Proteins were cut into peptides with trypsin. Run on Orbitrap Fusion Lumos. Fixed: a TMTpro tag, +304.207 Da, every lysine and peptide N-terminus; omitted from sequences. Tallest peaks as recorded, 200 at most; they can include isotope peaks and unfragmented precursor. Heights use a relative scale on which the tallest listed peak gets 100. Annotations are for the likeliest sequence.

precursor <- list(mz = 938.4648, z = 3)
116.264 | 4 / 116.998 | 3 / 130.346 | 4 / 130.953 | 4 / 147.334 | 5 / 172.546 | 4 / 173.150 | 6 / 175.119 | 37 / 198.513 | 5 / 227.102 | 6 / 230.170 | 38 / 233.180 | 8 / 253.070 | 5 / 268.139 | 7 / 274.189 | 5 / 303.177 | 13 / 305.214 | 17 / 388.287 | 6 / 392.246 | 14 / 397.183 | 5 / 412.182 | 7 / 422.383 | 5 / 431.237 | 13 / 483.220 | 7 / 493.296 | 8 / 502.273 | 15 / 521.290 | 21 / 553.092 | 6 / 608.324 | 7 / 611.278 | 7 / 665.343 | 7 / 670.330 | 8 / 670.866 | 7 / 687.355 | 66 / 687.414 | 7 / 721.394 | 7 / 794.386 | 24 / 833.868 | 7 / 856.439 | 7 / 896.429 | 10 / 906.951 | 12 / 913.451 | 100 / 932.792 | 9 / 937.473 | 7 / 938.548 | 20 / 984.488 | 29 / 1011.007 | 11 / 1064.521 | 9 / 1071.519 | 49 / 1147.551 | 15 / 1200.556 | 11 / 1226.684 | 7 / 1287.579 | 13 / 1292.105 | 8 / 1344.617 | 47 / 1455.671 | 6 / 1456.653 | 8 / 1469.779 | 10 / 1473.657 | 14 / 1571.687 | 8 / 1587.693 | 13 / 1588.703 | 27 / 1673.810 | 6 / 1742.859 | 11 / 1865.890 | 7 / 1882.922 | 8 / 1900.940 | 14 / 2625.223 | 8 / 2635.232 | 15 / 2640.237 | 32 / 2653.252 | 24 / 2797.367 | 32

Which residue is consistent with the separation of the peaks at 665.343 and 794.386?
A residue mass of 129.043, that of glutamate (E), matches the observed gap of 129.043.

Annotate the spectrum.
175.12 y1 +R, 303.18 y2 +Q, 431.24 y3 +Q, 502.27 y4 +A, 687.36 y6 +GQ, 913.45 y8 +PE, 984.49 y9 +A, 1071.52 y10 +S, 1200.56 y11 +E, 1344.62 y13 +GS, 1473.66 y14 +E, 1587.69 y15 +N, 392.25 b1 +S, 521.29 b2 +E, 608.32 b3 +S, 665.34 b4 +G, 794.39 b5 +E, 1226.68 b6 +K, 670.87 b7²⁺ +N, 1469.78 b8 +E, 1742.86 b11 +GSE, 1900.94 b13 +SA, 670.33 y6-NH3, 896.43 y8-NH3, 1882.92 b13-H2O, 1147.55 b17-H2O²⁺, 493.30 a2, 932.79 prec-NH3³⁺, 227.10 int. PE, 412.18 int. PEGQ, 483.22 int. PEGQA, 611.28 int. PEGQAQ, 305.21 intact tag

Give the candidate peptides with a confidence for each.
{"SESGEKNEGSESAPEGQAQQR": "very high, 99%"}

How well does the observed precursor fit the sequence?
The expected m/z is 938.4646, making the error +0.2 ppm.

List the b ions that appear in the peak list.
b1, b2, b3, b4, b5, b6, b7, b8, b11 and b13.